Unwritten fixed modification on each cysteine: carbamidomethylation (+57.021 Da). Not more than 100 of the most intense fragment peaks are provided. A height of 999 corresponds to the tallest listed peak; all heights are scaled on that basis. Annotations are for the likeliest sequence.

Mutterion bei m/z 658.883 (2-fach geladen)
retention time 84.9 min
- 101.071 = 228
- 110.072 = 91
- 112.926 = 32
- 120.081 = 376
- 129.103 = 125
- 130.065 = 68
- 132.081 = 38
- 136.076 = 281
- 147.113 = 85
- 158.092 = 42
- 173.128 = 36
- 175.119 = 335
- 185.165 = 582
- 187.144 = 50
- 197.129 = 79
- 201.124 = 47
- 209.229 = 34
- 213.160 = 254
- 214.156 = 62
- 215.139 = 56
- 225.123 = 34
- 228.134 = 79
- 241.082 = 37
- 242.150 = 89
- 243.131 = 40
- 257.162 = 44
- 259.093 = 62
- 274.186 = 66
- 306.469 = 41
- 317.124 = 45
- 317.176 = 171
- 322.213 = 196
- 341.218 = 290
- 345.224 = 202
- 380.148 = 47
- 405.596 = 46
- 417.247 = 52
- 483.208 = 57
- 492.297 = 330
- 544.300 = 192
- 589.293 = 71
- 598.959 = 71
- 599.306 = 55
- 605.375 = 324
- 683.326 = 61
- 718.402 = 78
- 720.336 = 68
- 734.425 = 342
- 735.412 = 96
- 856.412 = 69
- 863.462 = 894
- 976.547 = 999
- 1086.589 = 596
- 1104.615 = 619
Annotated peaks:
| m/z | ion |
|---|---|
| 101.07 | imm. Q |
| 120.08 | imm. F |
| 158.09 | y1-NH3 |
| 175.12 | y1 |
| 185.17 | a2 |
| 213.16 | b2 |
| 214.16 | int(QL-CO) |
| 228.13 | int(VQ) |
| 241.08 | int(EE-H2O) |
| 242.15 | int(QL) |
| 257.16 | y2-NH3 |
| 259.09 | int(EE) |
| 274.19 | y2 |
| 341.22 | b3 |
| 345.22 | y3 |
| 492.30 | y4 |
| 605.38 | y5 |
| 734.43 | y6 |
| 863.46 | y7 |
| 976.55 | y8 |
| 1086.59 | y9-H2O |
| 1104.62 | y9 |
Top hit: IVQLEELFAVR
How sure: 99%
PTMs: none; Theoretical neutral mass: 1315.7500 Da; Share of listed intensity explained: 73%; Bonds covered: 9 of 10

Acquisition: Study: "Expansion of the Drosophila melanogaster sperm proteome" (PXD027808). The sample was taken from Drosophila melanogaster. Recorded for this sample: strain: w1118; material: sperm from seminal vesicles; time: 7 days old; medium: cornmeal medium. The proteins were cleaved with trypsin. The data come from Q Exactive.